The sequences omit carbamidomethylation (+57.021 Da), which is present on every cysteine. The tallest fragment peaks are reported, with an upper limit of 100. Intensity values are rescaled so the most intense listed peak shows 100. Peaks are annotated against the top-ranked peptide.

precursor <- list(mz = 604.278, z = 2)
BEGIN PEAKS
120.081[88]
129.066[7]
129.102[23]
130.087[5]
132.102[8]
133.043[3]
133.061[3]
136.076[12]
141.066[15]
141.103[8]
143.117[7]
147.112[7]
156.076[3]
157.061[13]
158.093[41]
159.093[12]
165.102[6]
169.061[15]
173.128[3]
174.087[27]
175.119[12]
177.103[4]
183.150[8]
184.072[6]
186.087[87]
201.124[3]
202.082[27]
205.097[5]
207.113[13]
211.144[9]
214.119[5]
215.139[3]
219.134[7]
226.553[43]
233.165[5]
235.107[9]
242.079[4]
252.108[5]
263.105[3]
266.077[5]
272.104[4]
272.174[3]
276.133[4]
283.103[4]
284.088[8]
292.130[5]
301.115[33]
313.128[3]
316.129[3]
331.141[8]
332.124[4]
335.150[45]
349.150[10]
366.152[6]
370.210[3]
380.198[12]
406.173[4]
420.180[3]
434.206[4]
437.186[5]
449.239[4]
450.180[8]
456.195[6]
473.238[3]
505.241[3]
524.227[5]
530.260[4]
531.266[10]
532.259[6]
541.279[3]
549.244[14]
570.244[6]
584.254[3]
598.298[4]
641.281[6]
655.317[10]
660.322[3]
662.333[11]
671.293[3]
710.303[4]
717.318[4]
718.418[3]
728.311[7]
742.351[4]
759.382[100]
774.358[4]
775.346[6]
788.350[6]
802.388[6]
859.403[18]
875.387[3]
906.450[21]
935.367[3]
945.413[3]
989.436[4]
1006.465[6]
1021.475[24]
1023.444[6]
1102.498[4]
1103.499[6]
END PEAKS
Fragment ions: 120.081 is immonium F, 202.082 is b2, 174.087 is a2, 859.403 is y9, 655.317 is y7, 349.150 is b3, 331.141 is b3-18, 132.102 is y1, 219.134 is y2, 1006.465 is y10, 802.388 is y8, 184.072 is b2-18, 366.152 is GGHN internal, 252.108 is GGH internal, 292.130 is SFG internal, 406.173 is b4, 332.124 is b3-17, 989.436 is b10, 598.298 is y6, 541.279 is y5, 201.124 is y2-18
Suggested sequence: NSFGFGGHNASL, 95%
PTMs: none
Chemical formula: C53H74N16O17
Calculated mass: 1206.5418 Da
Intensity explained: 24%
Backbone bonds with an ion: 8 of 11
Species: Fervidobacterium pennivorans
Observed mass: 1206.541 Da

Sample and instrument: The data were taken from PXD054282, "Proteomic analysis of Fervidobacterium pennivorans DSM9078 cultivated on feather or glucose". Source species: Fervidobacterium pennivorans DSM 9078. The sample: strain: DSM 9078; genome: CP003260. Digestion was done with trypsin. The mass spectrometer used for acquisition was Orbitrap Exploris 480.